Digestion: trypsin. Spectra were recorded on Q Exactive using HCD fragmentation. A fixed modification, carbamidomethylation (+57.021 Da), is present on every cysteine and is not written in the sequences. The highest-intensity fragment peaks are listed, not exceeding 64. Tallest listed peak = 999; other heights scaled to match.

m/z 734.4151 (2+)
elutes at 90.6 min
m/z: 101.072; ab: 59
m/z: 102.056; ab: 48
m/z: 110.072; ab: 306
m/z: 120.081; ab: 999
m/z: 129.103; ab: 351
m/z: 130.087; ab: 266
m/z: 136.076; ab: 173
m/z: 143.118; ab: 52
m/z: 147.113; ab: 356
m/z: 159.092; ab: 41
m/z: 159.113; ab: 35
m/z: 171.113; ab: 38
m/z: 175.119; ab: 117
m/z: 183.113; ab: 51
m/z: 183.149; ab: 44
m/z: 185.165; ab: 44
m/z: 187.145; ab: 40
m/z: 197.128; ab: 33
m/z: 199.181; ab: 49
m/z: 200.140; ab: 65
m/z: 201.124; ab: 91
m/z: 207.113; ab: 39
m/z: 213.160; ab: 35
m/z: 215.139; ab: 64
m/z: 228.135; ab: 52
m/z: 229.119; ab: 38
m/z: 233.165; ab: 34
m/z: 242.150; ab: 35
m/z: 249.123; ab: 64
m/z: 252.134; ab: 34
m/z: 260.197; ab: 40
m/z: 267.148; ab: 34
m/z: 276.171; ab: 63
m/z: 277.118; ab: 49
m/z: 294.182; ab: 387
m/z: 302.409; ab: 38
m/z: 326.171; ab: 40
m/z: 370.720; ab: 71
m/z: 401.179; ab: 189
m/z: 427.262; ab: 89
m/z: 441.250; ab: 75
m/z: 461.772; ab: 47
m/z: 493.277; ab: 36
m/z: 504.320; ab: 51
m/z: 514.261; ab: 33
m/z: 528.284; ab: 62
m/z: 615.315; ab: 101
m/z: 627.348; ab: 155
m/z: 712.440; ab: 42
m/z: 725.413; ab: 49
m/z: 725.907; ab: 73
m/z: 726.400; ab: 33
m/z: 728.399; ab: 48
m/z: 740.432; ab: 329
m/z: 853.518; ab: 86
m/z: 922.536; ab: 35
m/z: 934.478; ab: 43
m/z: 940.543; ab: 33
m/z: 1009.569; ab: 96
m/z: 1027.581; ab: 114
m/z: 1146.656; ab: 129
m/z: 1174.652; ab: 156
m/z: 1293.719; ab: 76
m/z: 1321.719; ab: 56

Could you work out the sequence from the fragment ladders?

Precursor: m/z 734.4151; charge: 2+; neutral mass: 1466.816 Da.

y-ion ladder, read starting at the C-terminus, from H2O plus a proton (19.018):
y1 147.113: +128.095 = K
y2 294.182: +147.069 = F
y3 441.250: +147.068 = F
y4 528.284: +87.034 = S
y5 615.315: +87.031 = S
y6 728.399: +113.084 = L/I
MH+ exceeds the last y ion by 739.42, corresponding to a gap of unknown composition

b ladder as read from the N-terminus, with a proton (1.007) as the base:
b ion 401.179: +400.172 = a gap of unknown composition
b ion 514.261: +113.082 = L/I
b ion 627.348: +113.087 = L/I
b ion 740.432: +113.084 = L/I
b ion 853.518: +113.086 = L/I
b ion 940.543: +87.025 = S
b ion 1027.581: +87.038 = S
b ion 1174.652: +147.071 = F
b ion 1321.719: +147.067 = F
From: last b ion; to: whole peptide (MH+ - H2O); difference: 128.09 = K

From these steps alone: [400.172]LLLLSSFFK. Any L could be I.

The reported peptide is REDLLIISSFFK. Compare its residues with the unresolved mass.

400.172: RED, 400.171 by calculation
Its calculated mass is 1466.813 Da, and the precursor gives 1466.816.

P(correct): 99%
Peak assignments: {"E immonium": 102.056, "F immonium": 120.081, "y1-H2O": 129.103, "y1-NH3": 130.087, "y1": 147.113, "int(IS-H2O)": 183.113, "int(IS)": 201.124, "int(DL)": 229.119, "y2-H2O": 276.171, "y2": 294.182, "b6 2+": 370.720, "b3": 401.179, "b7 2+": 427.262, "y3": 441.250, "b8-H2O 2+": 461.772, "b4": 514.261, "y4": 528.284, "y5": 615.315, "b5": 627.348, "a6": 712.440, "p-H2O 2+": 725.413, "p-NH3 2+": 725.907, "y6": 728.399, "b6": 740.432, "b7": 853.518, "b8-H2O": 922.536, "b8": 940.543, "b9-H2O": 1009.569, "b9": 1027.581, "a10": 1146.656, "b10": 1174.652, "y11-H2O": 1293.719, "b11": 1321.719}